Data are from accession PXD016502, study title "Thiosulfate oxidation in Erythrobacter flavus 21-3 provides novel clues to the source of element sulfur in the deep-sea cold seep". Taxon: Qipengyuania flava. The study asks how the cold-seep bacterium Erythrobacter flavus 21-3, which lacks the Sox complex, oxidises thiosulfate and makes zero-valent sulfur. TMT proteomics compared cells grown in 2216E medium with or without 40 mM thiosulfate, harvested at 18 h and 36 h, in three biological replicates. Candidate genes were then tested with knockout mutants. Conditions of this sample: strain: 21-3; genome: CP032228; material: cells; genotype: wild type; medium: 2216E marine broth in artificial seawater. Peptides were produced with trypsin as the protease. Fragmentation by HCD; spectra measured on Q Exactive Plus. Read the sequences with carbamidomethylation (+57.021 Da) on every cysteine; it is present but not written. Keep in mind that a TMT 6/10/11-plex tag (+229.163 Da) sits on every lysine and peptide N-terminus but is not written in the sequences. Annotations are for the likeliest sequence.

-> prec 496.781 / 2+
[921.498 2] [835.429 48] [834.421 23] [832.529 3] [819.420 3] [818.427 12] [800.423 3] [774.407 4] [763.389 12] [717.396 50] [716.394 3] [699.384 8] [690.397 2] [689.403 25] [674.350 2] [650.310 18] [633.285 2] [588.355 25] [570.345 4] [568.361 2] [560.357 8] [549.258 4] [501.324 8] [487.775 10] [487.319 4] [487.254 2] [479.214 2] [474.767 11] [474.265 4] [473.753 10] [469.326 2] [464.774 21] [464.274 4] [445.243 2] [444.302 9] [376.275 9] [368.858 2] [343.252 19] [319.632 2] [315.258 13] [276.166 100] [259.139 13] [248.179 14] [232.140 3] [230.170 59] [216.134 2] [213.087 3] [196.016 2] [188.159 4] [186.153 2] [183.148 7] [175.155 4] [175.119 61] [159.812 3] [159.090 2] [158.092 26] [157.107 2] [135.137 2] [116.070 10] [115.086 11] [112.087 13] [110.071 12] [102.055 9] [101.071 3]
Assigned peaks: immonium E 102.055, immonium R-NH3 112.087, y1-H2O 157.107, y1-NH3 158.092, y1 175.119, intact tag 230.170, y2-NH3 259.139, y2 276.166, a1 315.258, b1 343.252, b2 444.302, precursor-H2O(2+) 487.775, b3 501.324, y5 549.258, a4 560.357, b4-H2O 570.345, b4 588.355, y6-NH3 633.285, y6 650.310, a5 689.403, b5-H2O 699.384, b5 717.396
Proposed peptide: LTGSETR
Estimated confidence: 99%
Other candidates: none
Molecular formula: C38[13C]4H74N11[15N]O15
Theoretical neutral mass: 991.5501 Da
Bond coverage: 6 of 6
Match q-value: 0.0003
Measured neutral mass: 991.547 Da
Order not fixed by the main ion series: none